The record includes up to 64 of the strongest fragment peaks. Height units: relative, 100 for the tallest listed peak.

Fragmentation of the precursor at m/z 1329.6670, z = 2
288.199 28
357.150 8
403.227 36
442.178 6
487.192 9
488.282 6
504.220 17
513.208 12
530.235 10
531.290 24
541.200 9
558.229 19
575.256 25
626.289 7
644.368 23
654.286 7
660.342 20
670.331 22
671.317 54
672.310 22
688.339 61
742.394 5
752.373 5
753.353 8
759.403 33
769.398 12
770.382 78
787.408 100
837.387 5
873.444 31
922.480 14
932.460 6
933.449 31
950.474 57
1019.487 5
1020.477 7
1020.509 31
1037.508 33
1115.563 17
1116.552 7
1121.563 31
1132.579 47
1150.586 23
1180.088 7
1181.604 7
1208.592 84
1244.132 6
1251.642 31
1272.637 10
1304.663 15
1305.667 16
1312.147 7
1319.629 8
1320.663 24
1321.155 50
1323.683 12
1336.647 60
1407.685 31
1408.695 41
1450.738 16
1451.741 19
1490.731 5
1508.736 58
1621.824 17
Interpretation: NGQGFALVYSITAQSTFNDLQDLR
Reliability: confident
Close rivals: -
Molecular formula: C117H180N32O39
Precursor mass error: +4.1 ppm
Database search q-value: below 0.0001
Fragment matches: 288.199 -> y2; 357.150 -> b4; 403.227 -> y3; 487.192 -> b5-NH3; 504.220 -> b5; 531.290 -> y4; 558.229 -> b6-NH3; 575.256 -> b6; 644.368 -> y5; 660.342 -> a7; 670.331 -> b7-H2O; 671.317 -> b7-NH3; 688.339 -> b7; 759.403 -> y6; 769.398 -> b8-H2O; 770.382 -> b8-NH3; 787.408 -> b8; 873.444 -> y7; 922.480 -> a9; 932.460 -> b9-H2O; 933.449 -> b9-NH3; 950.474 -> b9; 1019.487 -> b10-H2O; 1020.477 -> b10-NH3; 1020.509 -> y8; 1037.508 -> b10; 1121.563 -> y9; 1132.579 -> b11-H2O; 1150.586 -> b11; 1180.088 -> y21++; 1208.592 -> y10; 1244.132 -> y22++; 1251.642 -> b12; 1272.637 -> y23++; 1304.663 -> b13-H2O; 1305.667 -> b13-NH3; 1319.629 -> y11-NH3; 1320.663 -> prec-H2O++; 1321.155 -> prec-NH3++; 1336.647 -> y11; 1407.685 -> y12; 1408.695 -> y12 M+1; 1450.738 -> b14; 1451.741 -> b14 M+1; 1490.731 -> y13-H2O; 1508.736 -> y13; 1621.824 -> y14

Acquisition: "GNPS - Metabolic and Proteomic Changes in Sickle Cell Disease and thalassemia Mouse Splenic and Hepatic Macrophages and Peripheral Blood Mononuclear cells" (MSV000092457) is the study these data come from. The sample was taken from Mus musculus. The study asks how macrophage metabolism and proteome are reprogrammed in two mouse models of beta-globin disorders: Berkeley sickle cell mice (Berk-ss) and beta-thalassemia mice (Hbbth3/+). Both are compared with background C57BL6/J mice. Spleen macrophages, liver macrophages and peripheral blood mononuclear cells were profiled by metabolomics and proteomics. Sample conditions: material: spleen macrophages; health: beta-thalassemia; genotype: Hbbth3/+ (heterozygous beta1/beta2 globin deletion). The proteins underwent trypsin digestion. The data come from timsTOF Pro 2.